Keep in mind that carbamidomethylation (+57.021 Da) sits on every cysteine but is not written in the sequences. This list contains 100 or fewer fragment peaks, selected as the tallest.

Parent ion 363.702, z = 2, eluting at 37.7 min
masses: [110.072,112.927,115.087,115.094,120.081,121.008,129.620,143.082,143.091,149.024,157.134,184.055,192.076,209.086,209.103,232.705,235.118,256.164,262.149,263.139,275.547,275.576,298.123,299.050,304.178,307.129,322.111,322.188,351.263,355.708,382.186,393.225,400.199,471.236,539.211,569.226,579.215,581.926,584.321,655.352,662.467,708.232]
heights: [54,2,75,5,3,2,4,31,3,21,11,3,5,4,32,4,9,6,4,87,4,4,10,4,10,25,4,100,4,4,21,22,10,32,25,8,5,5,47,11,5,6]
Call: AALAHPF, 0.98
Mods: none; Elemental formula: C35H51N9O8; Explained intensity: 74%; Precursor neutral mass: 725.389 Da
Fragment matches:
- y2, 263.139
- y3, 400.199
- y4, 471.236
- y5, 584.321
- y6, 655.352
- b2, 143.082
- b3, 256.164
- y3-H2O, 382.186
- a2, 115.087
- internal AH, 209.103
- internal HP, 235.118
- internal LAH, 322.188
- internal ALAH, 393.225
- immonium H, 110.072
- immonium F, 120.081

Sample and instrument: Sample source (organism): Homo sapiens. Fragmentation by HCD.